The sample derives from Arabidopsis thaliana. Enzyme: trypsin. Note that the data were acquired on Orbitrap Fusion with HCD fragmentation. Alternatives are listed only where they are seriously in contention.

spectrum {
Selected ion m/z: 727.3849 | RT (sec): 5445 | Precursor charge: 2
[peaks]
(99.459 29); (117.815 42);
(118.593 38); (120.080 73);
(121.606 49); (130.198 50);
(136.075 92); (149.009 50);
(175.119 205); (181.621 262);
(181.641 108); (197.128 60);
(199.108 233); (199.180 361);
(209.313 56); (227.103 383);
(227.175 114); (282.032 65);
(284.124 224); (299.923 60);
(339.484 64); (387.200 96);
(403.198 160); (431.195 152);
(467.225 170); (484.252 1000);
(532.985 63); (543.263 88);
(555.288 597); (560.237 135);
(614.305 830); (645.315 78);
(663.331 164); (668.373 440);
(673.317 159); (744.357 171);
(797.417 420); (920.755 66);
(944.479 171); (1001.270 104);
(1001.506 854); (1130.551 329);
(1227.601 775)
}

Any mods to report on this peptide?
Nope.

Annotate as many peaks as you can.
{"175.119": "y1", "387.200": "y3", "484.252": "y4", "555.288": "y5", "668.373": "y6", "797.417": "y7", "944.479": "y8", "1001.506": "y9", "1130.551": "y10", "1227.601": "y11", "614.305": "y11^2+", "227.175": "b2", "467.225": "y4-17", "199.180": "a2", "199.108": "PE-28 internal", "227.103": "PE internal", "284.124": "PEG internal", "431.195": "PEGF internal", "560.237": "PEGFE internal", "673.317": "PEGFEL internal", "120.080": "immonium F"}

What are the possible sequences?
ILPEGFELAPPDR
Estimated probability: 0.99